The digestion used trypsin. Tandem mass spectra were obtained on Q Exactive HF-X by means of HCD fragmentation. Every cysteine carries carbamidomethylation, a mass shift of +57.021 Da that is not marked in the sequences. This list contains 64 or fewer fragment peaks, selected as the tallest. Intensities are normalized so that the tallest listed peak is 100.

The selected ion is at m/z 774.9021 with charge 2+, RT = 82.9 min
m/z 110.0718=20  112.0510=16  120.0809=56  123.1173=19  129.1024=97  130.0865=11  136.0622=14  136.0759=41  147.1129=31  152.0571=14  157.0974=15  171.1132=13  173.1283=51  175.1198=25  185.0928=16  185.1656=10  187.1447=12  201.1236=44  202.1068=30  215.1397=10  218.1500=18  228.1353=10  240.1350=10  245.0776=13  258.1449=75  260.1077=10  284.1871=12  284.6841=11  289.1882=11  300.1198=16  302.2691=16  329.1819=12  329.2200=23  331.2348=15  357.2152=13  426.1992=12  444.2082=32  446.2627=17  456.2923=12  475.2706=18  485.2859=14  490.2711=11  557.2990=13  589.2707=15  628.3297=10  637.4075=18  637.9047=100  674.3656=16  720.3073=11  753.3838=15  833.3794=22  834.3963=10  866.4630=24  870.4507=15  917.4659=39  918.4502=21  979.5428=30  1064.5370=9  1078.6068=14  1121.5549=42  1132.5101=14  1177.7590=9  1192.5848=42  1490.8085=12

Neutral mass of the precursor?
Neutral mass: 1547.790 Da; formula: (m/z − 1.00728) × 2.

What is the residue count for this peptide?
The peptide is 15 residues long.

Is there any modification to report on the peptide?
Modifications to report: none.

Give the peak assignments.
mz,ion
147.1129,y1
218.1500,y2
289.1882,y3
475.2706,y4
674.3656,y6
917.4659,y8
1064.5370,y9
1121.5549,y10
1192.5848,y11
201.1236,b2
258.1449,b3
357.2152,b4
129.1024,y1-H2O
130.0865,y1-NH3
240.1350,b3-H2O
173.1283,a2
329.2200,a4
228.1353,GVA internal
120.0809,Imm-F

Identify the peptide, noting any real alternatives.
SLGVAGFGWAQWAAK (secure, 99%)

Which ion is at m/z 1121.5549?
m/z 1121.5549 corresponds to y10, i.e. the last 10 residues (GFGWAQWAAK), charge 1+.

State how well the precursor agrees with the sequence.
The computed m/z is 774.9015; the error is therefore +0.7 ppm.

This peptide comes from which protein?
Mitochondrial import receptor, Tom22 homolog (Tom22, D7FT79), residues 28 to 42.